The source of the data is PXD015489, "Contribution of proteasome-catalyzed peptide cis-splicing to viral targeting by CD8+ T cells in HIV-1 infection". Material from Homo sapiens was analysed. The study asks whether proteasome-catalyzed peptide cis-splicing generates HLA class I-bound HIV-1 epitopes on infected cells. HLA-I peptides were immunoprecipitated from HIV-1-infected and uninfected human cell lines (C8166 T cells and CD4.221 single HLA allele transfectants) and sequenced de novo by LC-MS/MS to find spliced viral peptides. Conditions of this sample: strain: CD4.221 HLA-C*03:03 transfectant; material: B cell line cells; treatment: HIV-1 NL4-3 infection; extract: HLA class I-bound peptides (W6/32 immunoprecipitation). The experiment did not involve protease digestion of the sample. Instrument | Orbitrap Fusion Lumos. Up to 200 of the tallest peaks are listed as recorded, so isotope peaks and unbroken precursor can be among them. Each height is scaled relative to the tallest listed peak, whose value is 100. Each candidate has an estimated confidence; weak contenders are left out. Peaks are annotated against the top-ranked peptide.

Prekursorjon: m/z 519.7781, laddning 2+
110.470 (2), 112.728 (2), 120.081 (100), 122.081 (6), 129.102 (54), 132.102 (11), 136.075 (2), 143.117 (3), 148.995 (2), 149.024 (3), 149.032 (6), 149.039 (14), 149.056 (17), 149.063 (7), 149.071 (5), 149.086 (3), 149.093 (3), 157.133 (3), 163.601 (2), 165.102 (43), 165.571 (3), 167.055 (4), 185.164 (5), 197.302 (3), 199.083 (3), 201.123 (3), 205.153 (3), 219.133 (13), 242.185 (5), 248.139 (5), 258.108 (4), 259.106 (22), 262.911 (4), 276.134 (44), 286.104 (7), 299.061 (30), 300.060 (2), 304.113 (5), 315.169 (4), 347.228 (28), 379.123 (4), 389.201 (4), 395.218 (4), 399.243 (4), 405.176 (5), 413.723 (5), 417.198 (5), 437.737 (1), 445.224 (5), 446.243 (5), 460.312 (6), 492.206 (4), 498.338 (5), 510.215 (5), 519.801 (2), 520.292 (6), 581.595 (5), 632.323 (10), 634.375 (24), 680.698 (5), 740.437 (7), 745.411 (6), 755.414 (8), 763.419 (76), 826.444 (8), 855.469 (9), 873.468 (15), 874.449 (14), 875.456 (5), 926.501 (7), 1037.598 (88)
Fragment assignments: 132.102 (y1 +L) | 219.133 (y2 +S) | 347.228 (y3 +K) | 460.312 (y4 +I) | 634.375 (y6 +SS) | 763.419 (y7 +E) | 446.243 (y8++ +Q) | 276.134 (b2 +FQ) | 405.176 (b3 +E) | 492.206 (b4 +S) | 201.123 (y2-H2O) | 745.411 (y7-H2O) | 873.468 (y8-H2O) | 874.449 (y8-NH3) | 259.106 (b2-NH3) | 445.224 (b8-H2O++) | 248.139 (a2) | 242.185 (internal-IK) | 258.108 (internal-QE) | 286.104 (internal-ESS-H2O) | 304.113 (internal-ESS) | 417.198 (internal-ESSI) | 120.081 (imm. F) | 875.456 (y8-NH3 13C)
Candidates, best first:
* FQESSIKSL, probability 0.99
Mods: none | Elemental formula: C46H75N11O16 | Error: +2.2 ppm | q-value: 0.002 | From protein: BRCA1-A complex subunit RAP80 (UIMC1, Q96RL1) | Taxon: Homo sapiens | Observed mass: 1037.542 Da | Order taken from the database: none